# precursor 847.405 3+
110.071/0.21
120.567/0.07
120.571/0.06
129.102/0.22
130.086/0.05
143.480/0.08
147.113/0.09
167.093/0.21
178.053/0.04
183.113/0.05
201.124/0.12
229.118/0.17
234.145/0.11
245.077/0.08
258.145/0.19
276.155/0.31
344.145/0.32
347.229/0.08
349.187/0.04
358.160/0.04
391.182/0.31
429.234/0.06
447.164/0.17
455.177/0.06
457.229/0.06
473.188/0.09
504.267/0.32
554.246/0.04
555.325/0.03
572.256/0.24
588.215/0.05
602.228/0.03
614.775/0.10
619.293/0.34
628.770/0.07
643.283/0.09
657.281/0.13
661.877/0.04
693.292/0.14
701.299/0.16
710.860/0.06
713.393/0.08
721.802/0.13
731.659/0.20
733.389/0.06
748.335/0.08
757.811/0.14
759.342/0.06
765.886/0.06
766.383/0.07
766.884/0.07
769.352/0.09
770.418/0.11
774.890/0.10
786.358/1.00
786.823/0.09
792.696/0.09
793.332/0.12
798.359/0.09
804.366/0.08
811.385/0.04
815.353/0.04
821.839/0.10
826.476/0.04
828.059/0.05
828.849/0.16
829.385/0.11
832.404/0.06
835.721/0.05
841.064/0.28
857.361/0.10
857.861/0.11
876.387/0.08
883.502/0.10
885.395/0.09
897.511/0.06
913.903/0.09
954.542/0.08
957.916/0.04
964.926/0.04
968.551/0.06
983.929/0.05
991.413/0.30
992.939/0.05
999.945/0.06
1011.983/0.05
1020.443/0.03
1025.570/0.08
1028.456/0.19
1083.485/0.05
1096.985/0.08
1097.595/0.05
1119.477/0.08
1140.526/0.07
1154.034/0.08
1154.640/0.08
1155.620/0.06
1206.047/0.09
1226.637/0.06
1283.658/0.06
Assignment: no confident match
Measured neutral mass: 2539.193 Da

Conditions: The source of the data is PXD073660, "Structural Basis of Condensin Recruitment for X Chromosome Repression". The biological source of the sample is Caenorhabditis elegans. Recorded for this sample: treatment: BS3 cross-linking; dose: 0.5 mM BS3; extract: in-gel trypsin digest of cross-linked bands. The sample was digested using trypsin. Instrument | Orbitrap Ascend.